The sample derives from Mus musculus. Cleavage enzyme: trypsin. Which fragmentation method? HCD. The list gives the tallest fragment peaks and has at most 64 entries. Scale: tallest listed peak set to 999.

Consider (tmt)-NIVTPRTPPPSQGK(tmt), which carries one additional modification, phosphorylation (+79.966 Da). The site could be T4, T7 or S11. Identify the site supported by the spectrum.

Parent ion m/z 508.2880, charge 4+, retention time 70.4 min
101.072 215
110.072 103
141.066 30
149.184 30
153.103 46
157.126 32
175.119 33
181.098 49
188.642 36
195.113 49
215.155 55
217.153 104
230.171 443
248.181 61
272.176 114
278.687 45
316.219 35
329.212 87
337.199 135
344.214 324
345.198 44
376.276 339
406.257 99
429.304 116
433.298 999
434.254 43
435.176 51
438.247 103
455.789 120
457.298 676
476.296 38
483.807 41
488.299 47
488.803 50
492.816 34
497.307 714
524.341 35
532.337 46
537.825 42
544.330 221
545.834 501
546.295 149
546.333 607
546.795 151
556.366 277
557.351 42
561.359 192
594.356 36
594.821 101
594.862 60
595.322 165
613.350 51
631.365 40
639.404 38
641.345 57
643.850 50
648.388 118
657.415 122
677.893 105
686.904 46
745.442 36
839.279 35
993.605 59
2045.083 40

Result: site T7, (tmt)-NIVTPRT(ph)PPPSQGK(tmt). Checked against b6 2+ at 455.789 and b4 at 657.415: T7 fits, no fit for T4. The evidence from b7 2+ at 546.295, b8 2+ at 594.821 and y4 at 648.388 fits T7 and not S11.

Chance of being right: 99%
Peak annotations:
m/z 101.072: Imm-Q
m/z 188.642: y1 2+
m/z 195.113: int PP
m/z 217.153: y2 2+
m/z 230.171: whole tag
m/z 316.219: a1
m/z 344.214: b1
m/z 376.276: y1
m/z 429.304: a2
m/z 433.298: y2
m/z 435.176: int PRT(ph)
m/z 455.789: b6 2+
m/z 457.298: b2
m/z 497.307: b7-H3PO4 2+
m/z 544.330: y3-NH3
m/z 545.834: b8-H3PO4 2+
m/z 546.295: b7 2+
m/z 546.333: b8-H3PO4 2+ isotope
m/z 546.795: b7 2+ isotope
m/z 556.366: b3
m/z 561.359: y3
m/z 594.356: b9-H3PO4 2+
m/z 594.821: b8 2+
m/z 631.365: y4-NH3
m/z 639.404: b4-H2O
m/z 648.388: y4
m/z 657.415: b4
m/z 745.442: y5
m/z 993.605: b7-H3PO4